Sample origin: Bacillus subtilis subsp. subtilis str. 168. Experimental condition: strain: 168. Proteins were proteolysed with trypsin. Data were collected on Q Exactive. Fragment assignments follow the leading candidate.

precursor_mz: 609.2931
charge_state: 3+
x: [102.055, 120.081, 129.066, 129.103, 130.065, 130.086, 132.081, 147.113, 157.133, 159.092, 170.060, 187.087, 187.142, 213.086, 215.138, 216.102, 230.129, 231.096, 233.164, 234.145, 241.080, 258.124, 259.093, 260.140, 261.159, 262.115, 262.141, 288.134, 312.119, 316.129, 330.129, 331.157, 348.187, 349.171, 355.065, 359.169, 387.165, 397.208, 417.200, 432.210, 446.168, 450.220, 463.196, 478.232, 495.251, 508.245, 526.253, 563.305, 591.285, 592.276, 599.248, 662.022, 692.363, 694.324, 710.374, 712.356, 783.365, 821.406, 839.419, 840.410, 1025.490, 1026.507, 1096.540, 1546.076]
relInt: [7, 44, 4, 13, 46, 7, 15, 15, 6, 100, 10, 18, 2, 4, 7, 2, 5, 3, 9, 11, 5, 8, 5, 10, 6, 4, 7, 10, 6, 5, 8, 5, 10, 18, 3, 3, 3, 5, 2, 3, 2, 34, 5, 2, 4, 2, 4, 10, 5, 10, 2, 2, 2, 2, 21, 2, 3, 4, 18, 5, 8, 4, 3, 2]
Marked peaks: a1 at 102.06, immonium F at 120.08, y1-18 at 129.10, y1-17 at 130.09, y1 at 147.11, immonium W at 159.09, IT internal at 215.14, WA-28 internal at 230.13, a2 at 231.10, FL-28 internal at 233.16, b2-18 at 241.08, WA internal at 258.12, b2 at 259.09, TW-28 internal at 260.14, FL internal at 261.16, y2 at 262.14, TW internal at 288.13, b3-18 at 312.12, WE internal at 316.13, b3 at 330.13, y3-18 at 331.16, y3 at 349.17, TWA internal at 359.17, AWE internal at 387.17, LTSD internal at 417.20, y4-18 at 432.21, y4 at 450.22, WEF internal at 463.20, b5-18 at 526.25, y5 at 563.31, y6-18 at 692.36, y6 at 710.37, b7-18 at 783.37, y7-18 at 821.41, y7 at 839.42, y14-17^2+ at 840.41, y8 at 1025.49, y9 at 1096.54
Match: EEAITWAWEFLTSDK, 99%
PTMs: none
Theoretical neutral mass: 1824.8570 Da
Precursor mass error: +0.2 ppm
Matched intensity: 70%
Bonds covered: 11 of 14
Species: Bacillus subtilis
Neutral mass: 1824.857 Da